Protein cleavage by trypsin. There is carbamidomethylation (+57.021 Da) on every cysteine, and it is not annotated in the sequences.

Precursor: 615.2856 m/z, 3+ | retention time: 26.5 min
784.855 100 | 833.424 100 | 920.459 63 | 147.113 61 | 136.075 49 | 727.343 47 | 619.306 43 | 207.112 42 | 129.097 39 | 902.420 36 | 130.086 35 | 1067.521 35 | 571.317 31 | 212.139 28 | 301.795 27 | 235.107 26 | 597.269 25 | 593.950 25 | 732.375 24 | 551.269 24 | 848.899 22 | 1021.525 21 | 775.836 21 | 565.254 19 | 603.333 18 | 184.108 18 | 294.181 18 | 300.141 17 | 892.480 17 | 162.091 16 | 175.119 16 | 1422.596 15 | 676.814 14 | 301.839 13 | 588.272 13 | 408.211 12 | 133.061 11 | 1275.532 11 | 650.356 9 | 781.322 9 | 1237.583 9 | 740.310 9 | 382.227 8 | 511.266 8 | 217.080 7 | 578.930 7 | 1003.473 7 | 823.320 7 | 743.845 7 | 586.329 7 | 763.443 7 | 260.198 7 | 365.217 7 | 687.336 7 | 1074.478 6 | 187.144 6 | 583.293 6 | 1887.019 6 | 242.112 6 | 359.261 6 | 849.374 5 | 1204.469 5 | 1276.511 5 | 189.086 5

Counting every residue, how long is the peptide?
Length: 15 residues.

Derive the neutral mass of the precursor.
M = (m/z − 1.00728) × 3 = 1842.835 Da.

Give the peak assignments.
y(1) +K 147.11, y(2) +F 294.18, y(3) +A 365.22, y(5) +RE 650.36, y(6) +I 763.44, y(6) 2+ 382.23, y(7) +E 892.48, y(8) +E 1021.53, y(8) 2+ 511.27, y(10) +SE 1237.58, y(10) 2+ 619.31, y(11) 2+ +D 676.81, y(12) 2+ +T 727.34, y(13) 2+ +D 784.86, y(14) 2+ +K 848.90, b(7) 823.32, b(12) 2+ 740.31, b(13) 2+ +A 775.84, b(14) 2+ +F 849.37, y(1)-NH3 130.09, b(2)-CH4SO 212.14, p-CH4SO 3+ 593.95

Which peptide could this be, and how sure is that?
{"M[Oxidation]KDTDSEEEIREAFK": 0.99}

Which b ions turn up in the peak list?
b7, b12, b13 and b14.

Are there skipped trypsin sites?
The peptide has 2, after K2 and R11.

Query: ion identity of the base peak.
mz=784.855; ion=y(13) 2+; description=the last 13 residues (DTDSEEEIREAFK), charge 2+